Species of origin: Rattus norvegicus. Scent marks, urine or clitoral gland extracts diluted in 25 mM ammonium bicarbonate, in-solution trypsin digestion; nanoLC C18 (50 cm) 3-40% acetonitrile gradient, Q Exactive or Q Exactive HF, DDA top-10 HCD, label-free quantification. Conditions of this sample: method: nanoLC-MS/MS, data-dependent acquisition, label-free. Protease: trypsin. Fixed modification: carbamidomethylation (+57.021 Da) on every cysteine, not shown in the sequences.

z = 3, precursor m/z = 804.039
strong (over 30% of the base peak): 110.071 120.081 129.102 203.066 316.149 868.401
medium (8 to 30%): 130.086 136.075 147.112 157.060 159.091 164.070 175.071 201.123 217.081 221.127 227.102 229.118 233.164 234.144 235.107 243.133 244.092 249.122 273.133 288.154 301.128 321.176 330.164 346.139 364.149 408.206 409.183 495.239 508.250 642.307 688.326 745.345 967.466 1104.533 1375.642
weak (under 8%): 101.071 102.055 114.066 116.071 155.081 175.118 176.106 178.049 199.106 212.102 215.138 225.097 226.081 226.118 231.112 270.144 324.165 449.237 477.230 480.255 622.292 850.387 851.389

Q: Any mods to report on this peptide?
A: No, none.

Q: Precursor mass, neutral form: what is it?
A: Mass (neutral) 2409.095 Da, computed as (m/z − 1.00728) × 3.

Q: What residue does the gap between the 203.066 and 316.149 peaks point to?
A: Gap 113.083: leucine or isoleucine (L/I), residue mass 113.084.

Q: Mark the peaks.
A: E immonium = 102.055 | H immonium = 110.071 | F immonium = 120.081 | y1-H2O = 129.102 | y1-NH3 = 130.086 | y1 = 147.112 | a2 = 175.071 | int PE-CO = 199.106 | int DI-CO = 201.123 | b2 = 203.066 | int NP = 212.102 | int IE-CO = 215.138 | int TD = 217.081 | int FT-CO = 221.127 | int SH = 225.097 | int EN-H2O = 226.081 | int PE = 227.102 | int DI = 229.118 | int FT-H2O = 231.112 | y2 = 234.144 | int FS = 235.107 | int IE = 243.133 | int EN = 244.092 | int FT = 249.122 | a3 = 288.154 | b3 = 316.149 | y3 = 321.176 | int SHV = 324.165 | int TDI = 330.164 | int FTD-H2O = 346.139 | int FTD = 364.149 | y4 = 408.206 | int PSSH = 409.183 | y5-H2O = 477.230 | y5 = 495.239 | int PSSHV = 508.250 | y6 = 642.307 | y13++ = 688.326 | y14++ = 745.345 | y8-H2O = 850.387 | y8-H2O M+1 = 851.389 | y8 = 868.401 | y9 = 967.466 | y10 = 1104.533 | y13 = 1375.642

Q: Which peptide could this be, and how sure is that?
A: {"SDIFTDIENPSSHVPEFSSSSK": "firm"}

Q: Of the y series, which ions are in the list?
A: y1, y2, y3, y4, y5, y6, y8, y9, y10, y13 and y14.